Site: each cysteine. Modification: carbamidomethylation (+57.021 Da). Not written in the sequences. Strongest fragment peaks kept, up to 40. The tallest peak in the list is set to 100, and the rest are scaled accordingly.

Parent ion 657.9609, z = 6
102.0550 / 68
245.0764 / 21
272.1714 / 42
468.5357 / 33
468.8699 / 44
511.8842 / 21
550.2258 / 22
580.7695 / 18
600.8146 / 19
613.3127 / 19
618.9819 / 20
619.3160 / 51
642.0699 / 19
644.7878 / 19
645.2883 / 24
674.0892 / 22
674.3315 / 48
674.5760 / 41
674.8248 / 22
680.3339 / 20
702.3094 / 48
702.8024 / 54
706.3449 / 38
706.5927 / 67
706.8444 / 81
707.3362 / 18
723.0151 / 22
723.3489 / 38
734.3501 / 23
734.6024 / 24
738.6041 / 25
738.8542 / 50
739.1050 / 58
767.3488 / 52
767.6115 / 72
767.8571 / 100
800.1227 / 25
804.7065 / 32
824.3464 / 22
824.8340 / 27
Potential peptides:
* RPSHGKHEDDEDEDEEEDQPRPDHPPQRPSRPE (confidence 60%)
Observed mass: 3941.722 Da
Annotation:
* 706.8444 = y(12)^2
* 102.0550 = E immonium
* 702.3094 = b(12)^2
* 468.8699 = b(12)^3+i
* 723.3489 = y(18)^3+i
* 468.5357 = b(12)^3
* 645.2883 = b(11)^2+i
* 723.0151 = y(18)^3
* 824.3464 = b(14)^2
* 644.7878 = b(11)^2
* 600.8146 = y(10)^2

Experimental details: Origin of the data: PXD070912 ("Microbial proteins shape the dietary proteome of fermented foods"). The digest was prepared with trypsin. The spectra come from Orbitrap Exploris 480, and fragmentation was by HCD.